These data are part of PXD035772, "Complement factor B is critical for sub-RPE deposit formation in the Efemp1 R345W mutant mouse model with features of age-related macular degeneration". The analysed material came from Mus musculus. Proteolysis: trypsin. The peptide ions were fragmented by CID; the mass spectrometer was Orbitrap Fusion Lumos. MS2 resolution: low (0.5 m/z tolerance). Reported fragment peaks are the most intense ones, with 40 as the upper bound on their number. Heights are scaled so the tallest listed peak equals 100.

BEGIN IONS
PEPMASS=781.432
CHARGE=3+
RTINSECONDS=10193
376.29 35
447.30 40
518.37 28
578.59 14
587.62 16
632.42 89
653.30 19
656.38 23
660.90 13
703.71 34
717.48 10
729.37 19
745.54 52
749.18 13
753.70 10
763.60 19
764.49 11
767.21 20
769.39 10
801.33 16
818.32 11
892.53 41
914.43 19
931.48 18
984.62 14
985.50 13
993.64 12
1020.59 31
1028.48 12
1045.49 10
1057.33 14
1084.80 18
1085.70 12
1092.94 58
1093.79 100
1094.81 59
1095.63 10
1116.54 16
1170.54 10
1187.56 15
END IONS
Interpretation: (+229.16)-GSSFQTVSAVFRENLNK(+229.16)
Confidence: 0.99
PTMs: a TMT 6/10/11-plex tag on the N-terminus and a TMT 6/10/11-plex tag on K17
Monoisotopic mass: 2341.2796 Da
Intensity explained: 12%
Backbone bonds with an ion: 6 of 16
Protein match: Myosin, heavy polypeptide 13, skeletal muscle (Myh13, B1AR69)
Protein positions: 645-661
Species: Mus musculus
Measured neutral mass: 2341.274 Da
What each peak is: {"376.29": "y1", "703.71": "y10^2", "749.18": "b12^2", "1028.48": "y16^2", "753.70": "y11^2", "717.48": "y4"}